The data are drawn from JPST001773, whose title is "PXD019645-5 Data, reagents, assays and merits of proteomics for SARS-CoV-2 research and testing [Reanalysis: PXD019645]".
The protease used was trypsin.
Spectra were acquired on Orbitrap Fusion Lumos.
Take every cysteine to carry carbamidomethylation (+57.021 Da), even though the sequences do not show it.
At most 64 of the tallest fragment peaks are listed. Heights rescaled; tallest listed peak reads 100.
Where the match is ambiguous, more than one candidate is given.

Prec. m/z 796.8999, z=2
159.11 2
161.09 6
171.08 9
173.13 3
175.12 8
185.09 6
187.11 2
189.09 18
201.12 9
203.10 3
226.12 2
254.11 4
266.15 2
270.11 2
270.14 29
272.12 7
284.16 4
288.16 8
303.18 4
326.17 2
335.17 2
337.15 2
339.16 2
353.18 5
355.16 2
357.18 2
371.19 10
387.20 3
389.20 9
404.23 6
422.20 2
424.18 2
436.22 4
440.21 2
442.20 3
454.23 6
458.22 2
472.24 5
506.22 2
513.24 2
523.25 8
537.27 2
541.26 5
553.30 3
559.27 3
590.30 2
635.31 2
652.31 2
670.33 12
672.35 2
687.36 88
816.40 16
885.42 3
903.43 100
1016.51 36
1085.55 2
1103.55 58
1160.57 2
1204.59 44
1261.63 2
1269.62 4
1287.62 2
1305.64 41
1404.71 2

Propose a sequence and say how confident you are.
TSVTTSISEPWTQR (0.99)

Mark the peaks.
internal SV-CO	159.11
a_2	161.09
b_2-H2O	171.08
internal VT-CO	173.13
y_1	175.12
internal TT-H2O	185.09
internal SV	187.11
b_2	189.09
internal VT	201.12
internal TT	203.10
b_3-H2O	270.14
b_3	288.16
y_2	303.18
b_4-H2O	371.19
y_3-NH3	387.20
b_4	389.20
y_3	404.23
b_5-H2O	472.24
internal PWTQ	513.24
b_6-H2O	559.27
y_4	590.30
y_5-NH3	670.33
b_7-H2O	672.35
y_5	687.36
y_6	816.40
y_7-H2O	885.42
y_7	903.43
y_8	1016.51
y_9	1103.55
y_10	1204.59
y_11-H2O	1287.62
y_11	1305.64
y_12	1404.71

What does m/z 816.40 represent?
m/z 816.40 is identified as y_6, representing the last 6 residues (EPWTQR), charge 1+.

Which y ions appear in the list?
y1, y2, y3, y4, y5, y6, y7, y8, y9, y10, y11 and y12.